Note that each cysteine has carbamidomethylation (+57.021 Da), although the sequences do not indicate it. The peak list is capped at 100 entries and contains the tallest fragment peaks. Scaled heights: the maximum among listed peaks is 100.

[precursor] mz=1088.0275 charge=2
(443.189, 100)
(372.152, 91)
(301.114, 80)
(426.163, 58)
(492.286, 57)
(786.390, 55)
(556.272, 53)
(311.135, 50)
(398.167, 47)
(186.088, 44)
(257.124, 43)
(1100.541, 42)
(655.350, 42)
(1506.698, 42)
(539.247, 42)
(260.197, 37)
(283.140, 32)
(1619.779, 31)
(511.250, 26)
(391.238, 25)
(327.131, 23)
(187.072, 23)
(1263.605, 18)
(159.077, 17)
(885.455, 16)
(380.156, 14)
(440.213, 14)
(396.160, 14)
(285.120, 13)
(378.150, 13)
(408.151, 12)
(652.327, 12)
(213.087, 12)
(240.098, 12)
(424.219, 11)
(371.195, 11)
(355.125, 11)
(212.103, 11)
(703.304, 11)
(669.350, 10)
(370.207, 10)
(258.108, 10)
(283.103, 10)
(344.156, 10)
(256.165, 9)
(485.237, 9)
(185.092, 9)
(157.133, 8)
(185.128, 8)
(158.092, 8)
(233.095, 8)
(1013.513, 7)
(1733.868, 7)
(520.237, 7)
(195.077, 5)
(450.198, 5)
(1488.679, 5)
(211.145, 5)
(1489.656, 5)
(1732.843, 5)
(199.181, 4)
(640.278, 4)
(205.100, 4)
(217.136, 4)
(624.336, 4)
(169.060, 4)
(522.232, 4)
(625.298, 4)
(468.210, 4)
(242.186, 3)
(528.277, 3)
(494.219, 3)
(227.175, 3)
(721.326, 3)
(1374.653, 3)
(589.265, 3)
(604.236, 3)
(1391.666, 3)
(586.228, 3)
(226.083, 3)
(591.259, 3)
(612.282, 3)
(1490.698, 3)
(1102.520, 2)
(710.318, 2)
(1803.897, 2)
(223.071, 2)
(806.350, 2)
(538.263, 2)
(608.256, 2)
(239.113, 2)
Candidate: DANAALLS[Formyl]QYSQVMYTMLK
Estimated confidence: fairly high, 90%
Chemical formula: C95H151N23O31S2
Calculated monoisotopic mass: 2174.0388 Da
Mass error: +0.8 ppm
Bond coverage: 16 of 18
Stretches of unproven order: D1-A2, L18-K19
Assigned peaks: internal AL-CO = 157.13; internal AN-CO = 158.09; a2 = 159.08; b2-H2O = 169.06; internal AL = 185.13; internal AN = 186.09; b2 = 187.07; internal LL-CO = 199.18; internal TM-CO = 205.10; internal LL = 227.18; internal TM = 233.10; y2-H2O = 242.19; internal AAL = 256.17; internal ANA = 257.12; y2 = 260.20; b3-H2O = 283.10; b3 = 301.11; a4 = 344.16; b4-NH3 = 355.13; internal NAAL = 370.21; b4 = 372.15; internal MYT-H2O = 378.15; y3 = 391.24; internal MYT = 396.16; b5-NH3 = 426.16; b5 = 443.19; y4 = 492.29; internal LS[Formyl]QY = 520.24; a6 = 528.28; b6-H2O = 538.26; b6-NH3 = 539.25; b6 = 556.27; b7-NH3 = 652.33; y5 = 655.35; b7 = 669.35; y6 = 786.39; y7 = 885.46; y8 = 1013.51; y9 = 1100.54; y10 = 1263.61; y11-NH3 = 1374.65; y11 = 1391.67; y12-H2O = 1488.68; y12-NH3 = 1489.66; y12 = 1506.70; y13 = 1619.78; y14 = 1732.84; y15 = 1803.90

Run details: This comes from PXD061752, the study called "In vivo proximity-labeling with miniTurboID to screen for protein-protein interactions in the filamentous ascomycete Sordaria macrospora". The sample under study is from Sordaria macrospora. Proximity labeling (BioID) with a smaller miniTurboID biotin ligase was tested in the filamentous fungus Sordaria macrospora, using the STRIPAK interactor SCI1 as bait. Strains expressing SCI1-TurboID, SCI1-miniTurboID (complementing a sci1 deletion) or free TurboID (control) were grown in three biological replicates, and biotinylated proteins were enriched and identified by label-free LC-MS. Recorded for this sample: material: mycelium, biotin affinity-enriched proteins; medium: Biomalt maize medium. Digest: trypsin. Instrument for these spectra: Q Exactive HF. The peak lists were processed by MaxQuant, which moves fragments of known charge to their 1+ m/z.